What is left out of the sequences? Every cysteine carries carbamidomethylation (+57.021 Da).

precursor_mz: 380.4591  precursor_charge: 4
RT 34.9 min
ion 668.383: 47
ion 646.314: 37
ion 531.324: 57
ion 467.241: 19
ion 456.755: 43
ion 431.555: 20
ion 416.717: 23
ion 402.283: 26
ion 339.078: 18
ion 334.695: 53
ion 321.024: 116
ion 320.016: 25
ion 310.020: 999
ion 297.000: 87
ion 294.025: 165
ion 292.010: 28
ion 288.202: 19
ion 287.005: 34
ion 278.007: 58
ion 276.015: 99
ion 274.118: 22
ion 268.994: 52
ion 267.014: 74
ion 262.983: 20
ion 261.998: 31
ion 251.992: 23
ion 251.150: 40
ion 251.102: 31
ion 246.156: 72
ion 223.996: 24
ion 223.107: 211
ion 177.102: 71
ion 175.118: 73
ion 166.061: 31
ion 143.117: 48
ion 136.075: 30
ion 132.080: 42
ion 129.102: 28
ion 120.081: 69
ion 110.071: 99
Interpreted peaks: {"175.118": "y_1 +R", "402.283": "y_3 +VK", "531.324": "y_4 +E", "668.383": "y_5 +H", "334.695": "y_5^2+", "456.755": "y_7^2+ +PF", "431.555": "y_10^3+ +HQD", "110.071": "H immonium", "120.081": "F immonium"}
Top hit: LIHQDPFHEVKR (prob. 99%)
Monoisotopic mass: 1517.8103 Da
Explained intensity: 16%
Backbone bonds with an ion: 6 of 11
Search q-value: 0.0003
Neutral mass: 1517.807 Da
Order taken from the database: H3-D5, P6-F7, V10-K11

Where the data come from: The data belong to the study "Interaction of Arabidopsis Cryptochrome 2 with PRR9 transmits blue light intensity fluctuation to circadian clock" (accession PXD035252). The sample is from Arabidopsis thaliana. The sample: genotype: PRR9:PRR9-GFP transgenic; material: seedlings; treatment: blue light 40 µmol m-2 s-1; time: 5 h blue light from ZT0 (ZT5); medium: MS medium with 3% sucrose; extract: GFP-Trap immunoprecipitation of PRR9-GFP, on-bead trypsin digest. Enzyme used for proteolysis: trypsin. Mass spectrometer: Orbitrap Fusion Lumos. Fragmentation method: HCD.